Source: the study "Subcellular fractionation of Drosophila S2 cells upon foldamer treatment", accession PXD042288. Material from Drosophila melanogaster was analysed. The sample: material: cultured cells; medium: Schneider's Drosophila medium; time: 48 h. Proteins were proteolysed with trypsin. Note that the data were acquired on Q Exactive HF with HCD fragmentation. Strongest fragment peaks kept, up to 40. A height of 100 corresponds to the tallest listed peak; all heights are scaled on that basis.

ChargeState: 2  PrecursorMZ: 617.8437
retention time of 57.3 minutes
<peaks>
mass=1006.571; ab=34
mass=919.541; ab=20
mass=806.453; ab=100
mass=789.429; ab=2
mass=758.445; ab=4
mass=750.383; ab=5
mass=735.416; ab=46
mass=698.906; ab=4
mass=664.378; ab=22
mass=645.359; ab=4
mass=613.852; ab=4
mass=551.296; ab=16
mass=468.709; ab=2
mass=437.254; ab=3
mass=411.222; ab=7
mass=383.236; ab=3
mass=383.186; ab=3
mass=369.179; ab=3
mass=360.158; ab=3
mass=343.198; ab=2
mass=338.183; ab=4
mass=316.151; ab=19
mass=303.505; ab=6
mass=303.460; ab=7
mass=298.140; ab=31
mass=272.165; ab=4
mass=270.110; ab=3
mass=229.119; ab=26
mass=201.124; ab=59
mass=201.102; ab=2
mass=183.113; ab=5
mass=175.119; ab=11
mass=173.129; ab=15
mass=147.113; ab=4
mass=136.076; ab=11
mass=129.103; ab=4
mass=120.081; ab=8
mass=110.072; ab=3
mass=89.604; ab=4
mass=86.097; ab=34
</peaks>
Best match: DLSIAALNVYR [0.99]
Calculated mass: 1233.6717 Da
Mass error: +0.9 ppm
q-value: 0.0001
Protein match: tRNA (guanine(26)-N(2))-dimethyltransferase (Trm1, Q9VK89)
Residues: 44-54
Measured neutral mass: 1233.673 Da
Assigned peaks: y7 = 806.453; a2 = 201.124; y6 = 735.416; immonium L/I = 86.097; y9 = 1006.571; b3-H2O = 298.140; b2 = 229.119; y5 = 664.378; y8 = 919.541; b3 = 316.151; y4 = 551.296; immonium Y = 136.076; y1 = 175.119; b4-H2O = 411.222; y2 = 338.183; y3 = 437.254; y7-NH3 = 789.429; SIAA internal = 343.198